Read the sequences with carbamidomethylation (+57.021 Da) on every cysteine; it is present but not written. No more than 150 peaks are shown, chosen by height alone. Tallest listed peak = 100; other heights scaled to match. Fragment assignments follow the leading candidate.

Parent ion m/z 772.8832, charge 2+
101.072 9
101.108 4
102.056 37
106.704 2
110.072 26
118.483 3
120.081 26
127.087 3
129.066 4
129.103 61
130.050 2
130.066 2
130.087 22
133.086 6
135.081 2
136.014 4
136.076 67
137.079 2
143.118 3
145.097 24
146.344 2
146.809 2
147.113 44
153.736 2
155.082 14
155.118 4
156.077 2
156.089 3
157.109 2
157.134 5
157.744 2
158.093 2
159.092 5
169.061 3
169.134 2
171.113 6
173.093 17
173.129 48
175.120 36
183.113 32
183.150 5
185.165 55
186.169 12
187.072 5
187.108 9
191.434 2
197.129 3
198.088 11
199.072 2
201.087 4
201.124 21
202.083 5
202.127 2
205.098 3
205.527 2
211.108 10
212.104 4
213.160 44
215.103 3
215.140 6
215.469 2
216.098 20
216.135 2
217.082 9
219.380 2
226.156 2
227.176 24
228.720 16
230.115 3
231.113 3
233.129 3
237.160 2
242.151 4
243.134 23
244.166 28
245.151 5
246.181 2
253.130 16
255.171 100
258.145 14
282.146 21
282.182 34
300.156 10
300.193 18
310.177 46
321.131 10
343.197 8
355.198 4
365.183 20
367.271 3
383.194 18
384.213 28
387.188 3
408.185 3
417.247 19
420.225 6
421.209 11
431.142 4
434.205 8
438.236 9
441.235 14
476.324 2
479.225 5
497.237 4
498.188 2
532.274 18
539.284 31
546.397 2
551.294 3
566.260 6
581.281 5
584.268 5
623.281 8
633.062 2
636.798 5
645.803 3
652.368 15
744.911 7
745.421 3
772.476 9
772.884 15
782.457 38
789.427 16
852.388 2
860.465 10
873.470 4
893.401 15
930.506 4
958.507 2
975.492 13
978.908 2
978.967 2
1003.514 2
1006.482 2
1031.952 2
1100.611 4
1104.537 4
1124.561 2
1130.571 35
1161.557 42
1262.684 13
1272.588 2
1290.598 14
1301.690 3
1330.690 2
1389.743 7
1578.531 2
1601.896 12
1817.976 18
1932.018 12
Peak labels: 147.113 y1 +K, 310.177 y2 +Y, 438.236 y3 +Q, 539.284 y4 +T, 652.368 y5 +L, 789.427 y6 +H, 860.465 y7 +A, 975.492 y8 +D, 1104.537 y9 +E, 1161.557 y10 +G, 581.281 y10^2, 1290.598 y11 +E, 645.803 y11^2, 255.171 b2 +(fo)-LL, 384.213 b3 +E, 441.235 b4 +G, 893.401 b8, 1006.482 b9 +L, 129.103 y1-H2O, 130.087 y1-NH3, 420.225 y3-H2O, 421.209 y3-NH3, 1272.588 y11-H2O, 636.798 y11-H2O^2, 237.160 b2-H2O, 227.176 a2, 772.884 p^2, 282.146 int. LEG-H2O, 300.156 int. LEG, 343.197 int. LTQ, 431.142 int. EGED, 101.072 immonium Q, 101.108 immonium K, 102.056 immonium E, 110.072 immonium H, 136.076 immonium Y, 137.079 immonium Y+i
Proposed sequence: (fo)-LLEGEDAHLTQYK - 90%
Chemical formula: C68H105N17O24 | Monoisotopic mass: 1543.7518 Da | Intensity explained: 42% | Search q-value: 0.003

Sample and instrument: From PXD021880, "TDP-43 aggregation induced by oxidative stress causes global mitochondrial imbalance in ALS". The biological source of the sample is Mus musculus. Cleaved with trypsin. The data come from Q Exactive HF. Where isotope peaks gave a fragment's charge, it was converted to its singly charged m/z.